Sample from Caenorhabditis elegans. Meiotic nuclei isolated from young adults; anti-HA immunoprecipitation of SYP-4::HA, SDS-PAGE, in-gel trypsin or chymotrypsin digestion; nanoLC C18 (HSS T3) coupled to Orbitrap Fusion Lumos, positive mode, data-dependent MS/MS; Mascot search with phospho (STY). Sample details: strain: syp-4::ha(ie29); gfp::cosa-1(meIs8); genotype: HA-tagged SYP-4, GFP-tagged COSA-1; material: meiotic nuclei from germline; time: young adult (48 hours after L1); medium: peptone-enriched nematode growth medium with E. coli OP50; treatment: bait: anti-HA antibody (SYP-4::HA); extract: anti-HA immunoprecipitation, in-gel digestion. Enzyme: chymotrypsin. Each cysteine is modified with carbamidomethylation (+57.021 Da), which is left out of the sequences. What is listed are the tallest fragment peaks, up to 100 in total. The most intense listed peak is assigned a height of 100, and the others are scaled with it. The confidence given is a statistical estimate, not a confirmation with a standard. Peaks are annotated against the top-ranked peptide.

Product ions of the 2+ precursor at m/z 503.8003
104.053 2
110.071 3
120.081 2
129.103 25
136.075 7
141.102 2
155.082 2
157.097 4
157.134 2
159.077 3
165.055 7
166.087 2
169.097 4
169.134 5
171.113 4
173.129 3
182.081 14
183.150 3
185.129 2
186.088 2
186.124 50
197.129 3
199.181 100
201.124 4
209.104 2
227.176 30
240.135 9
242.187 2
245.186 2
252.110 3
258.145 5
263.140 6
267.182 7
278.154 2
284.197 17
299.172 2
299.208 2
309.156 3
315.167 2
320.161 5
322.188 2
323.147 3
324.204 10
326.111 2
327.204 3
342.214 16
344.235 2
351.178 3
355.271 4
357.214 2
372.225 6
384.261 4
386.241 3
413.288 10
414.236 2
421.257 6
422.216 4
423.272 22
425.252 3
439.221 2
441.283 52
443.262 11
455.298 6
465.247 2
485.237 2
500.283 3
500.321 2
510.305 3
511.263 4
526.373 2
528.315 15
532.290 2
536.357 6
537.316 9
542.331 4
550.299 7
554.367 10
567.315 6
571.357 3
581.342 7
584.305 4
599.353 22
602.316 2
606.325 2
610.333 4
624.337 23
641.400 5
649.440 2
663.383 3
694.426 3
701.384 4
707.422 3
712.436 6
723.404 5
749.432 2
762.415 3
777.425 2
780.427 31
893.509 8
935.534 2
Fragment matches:
136.075,imm Y
182.081,y1
199.181,a2
227.176,b2
240.135,int VSA-H2O
258.145,int VSA
284.197,b3
327.204,int LGVG
342.214,int GVGK
372.225,int GKVS
384.261,int VGKV
386.241,int KVSA
439.221,y4
567.315,y5
606.325,y6-H2O
624.337,y6
649.440,b7-H2O
723.404,y7
762.415,y8-H2O
780.427,y8
893.509,y9
Proposed peptide: ILGVGKVSAY - 0.99
Mods: none; Formula: C47H79N11O13; Calculated mass: 1005.5859 Da; Share of listed intensity explained: 39%; Bond coverage: 7 of 9; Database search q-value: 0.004; Protein match: Malate dehydrogenase, mitochondrial (mdh-2, O02640); Residues: 306-315; Protein's organism: Caenorhabditis elegans; Observed mass: 1005.586 Da; Specificity: one end was not made by the enzyme